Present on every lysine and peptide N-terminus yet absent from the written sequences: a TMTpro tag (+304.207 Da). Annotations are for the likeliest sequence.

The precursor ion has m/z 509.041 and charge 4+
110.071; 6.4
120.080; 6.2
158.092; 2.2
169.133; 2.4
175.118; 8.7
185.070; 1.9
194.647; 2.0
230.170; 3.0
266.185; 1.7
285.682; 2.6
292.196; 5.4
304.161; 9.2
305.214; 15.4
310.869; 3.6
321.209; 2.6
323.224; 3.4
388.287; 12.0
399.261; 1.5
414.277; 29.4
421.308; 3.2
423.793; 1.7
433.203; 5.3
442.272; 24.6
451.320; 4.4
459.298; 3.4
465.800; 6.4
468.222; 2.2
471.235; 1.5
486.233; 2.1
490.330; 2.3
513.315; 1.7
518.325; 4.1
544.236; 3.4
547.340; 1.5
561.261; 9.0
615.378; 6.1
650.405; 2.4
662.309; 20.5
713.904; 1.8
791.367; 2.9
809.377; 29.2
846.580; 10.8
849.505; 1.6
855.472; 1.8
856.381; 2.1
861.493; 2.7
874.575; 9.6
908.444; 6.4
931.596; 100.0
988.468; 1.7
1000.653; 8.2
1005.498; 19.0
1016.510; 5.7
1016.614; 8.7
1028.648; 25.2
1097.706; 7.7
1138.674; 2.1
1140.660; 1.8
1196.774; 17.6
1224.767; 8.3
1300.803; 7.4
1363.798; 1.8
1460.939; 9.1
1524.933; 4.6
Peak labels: 175.118 -> y1 +R | 304.161 -> y2 +E | 433.203 -> y3 +E | 561.261 -> y4 +Q | 662.309 -> y5 +T | 809.377 -> y6 +F | 908.444 -> y7 +V | 1005.498 -> y8 +P | 442.272 -> b1 +H | 874.575 -> b2 +K | 292.196 -> b2+++ | 931.596 -> b3 +G | 1028.648 -> b4 +P | 1224.767 -> b6 +PV | 158.092 -> y1-NH3 | 544.236 -> y4-NH3 | 791.367 -> y6-H2O | 988.468 -> y8-NH3 | 414.277 -> a1 | 846.580 -> a2 | 1000.653 -> a4 | 1196.774 -> a6 | 490.330 -> int(KG) | 110.071 -> imm(H) | 120.080 -> imm(F) | 305.214 -> intact tag
Best match: HKGPPVFTQEER
P(correct): 99%
Modified residues: only the fixed ones
Formula: C79[13C]14H147N21[15N]4O25
Calculated mass: 2032.1351 Da
Explained intensity: 74%
Bond coverage: 11 of 11
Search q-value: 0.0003
Measured neutral mass: 2032.135 Da

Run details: The sample material stems from Mus musculus. Sample conditions: strain: C57BL/6J; genotype: wild type; mixed in run: ages 6, 15, 24 and 30 months. Proteolytic enzyme: trypsin. The instrument in this experiment was Orbitrap Fusion Lumos.